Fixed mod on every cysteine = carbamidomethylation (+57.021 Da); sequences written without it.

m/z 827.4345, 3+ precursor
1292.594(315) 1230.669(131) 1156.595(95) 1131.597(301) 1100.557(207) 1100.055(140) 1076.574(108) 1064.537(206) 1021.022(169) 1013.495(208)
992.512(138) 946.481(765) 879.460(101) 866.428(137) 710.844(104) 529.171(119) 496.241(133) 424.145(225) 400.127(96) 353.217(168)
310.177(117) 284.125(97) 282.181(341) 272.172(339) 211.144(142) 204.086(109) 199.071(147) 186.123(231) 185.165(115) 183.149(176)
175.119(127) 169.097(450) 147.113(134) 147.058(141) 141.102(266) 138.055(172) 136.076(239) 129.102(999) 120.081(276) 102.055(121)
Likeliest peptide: APLASGPEGVEELVGKPAFVMEPR
Probability: 0.90
Also possible: none
Modifications: none
Elemental formula: C111H178N28O34S
Monoisotopic mass: 2479.2781 Da
Precursor mass error: +1.4 ppm
Cleavages seen: 11 of 23
Order not fixed by the main ion series: A1-P2, P7-V10, E11-L13, G15-K16, P17-E22
Peak assignments: 946.481 y8+ | 169.097 b2+ | 282.181 b3+ | 272.172 y2+ | 1131.597 y10+ | 120.081 immonium F | 141.102 a2+ | 186.123 int GK | 1100.557 y21++ M+1 | 1064.537 y20++ | 183.149 int PL-CO | 1021.022 y19++ | 353.217 b4+ | 211.144 int PL | 1100.055 y21++ | 992.512 y18++ | 1230.669 y11+ | 175.119 y1+ | 102.055 immonium E | 879.460 b10+ | 284.125 int GPE | 1156.595 y22++

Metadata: The biological source of the sample is Homo sapiens. Sample details: material: ejaculated spermatozoa. The peptides result from digestion with trypsin. Fragmentation method: HCD.